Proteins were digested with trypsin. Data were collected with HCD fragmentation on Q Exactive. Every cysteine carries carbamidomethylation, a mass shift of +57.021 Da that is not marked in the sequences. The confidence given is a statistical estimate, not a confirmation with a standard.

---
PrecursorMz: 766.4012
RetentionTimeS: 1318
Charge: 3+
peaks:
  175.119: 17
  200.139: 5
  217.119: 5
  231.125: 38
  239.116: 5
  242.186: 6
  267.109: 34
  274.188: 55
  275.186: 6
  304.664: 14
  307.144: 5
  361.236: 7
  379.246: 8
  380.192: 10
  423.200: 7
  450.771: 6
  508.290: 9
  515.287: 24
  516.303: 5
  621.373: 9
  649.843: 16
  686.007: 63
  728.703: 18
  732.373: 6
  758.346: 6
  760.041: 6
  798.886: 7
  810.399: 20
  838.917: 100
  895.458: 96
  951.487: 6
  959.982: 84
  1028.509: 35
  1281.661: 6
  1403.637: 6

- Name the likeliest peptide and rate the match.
  IKHEIGSAYPGDEVREIEVR [very high]

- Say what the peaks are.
  838.917 y15++ | 895.458 y16++ | 959.982 y17++ | 686.007 y18+++ | 274.188 y2 | 1028.509 y18++ | 267.109 internal HE | 515.287 y8++ | 810.399 y14++ | 728.703 y19+++ | 175.119 y1 | 649.843 y11++ | 380.192 internal HEI | 508.290 b4 | 621.373 b5 | 379.246 b3 | 361.236 b3-H2O | 450.771 y7++ | 242.186 b2 | 239.116 internal HE-CO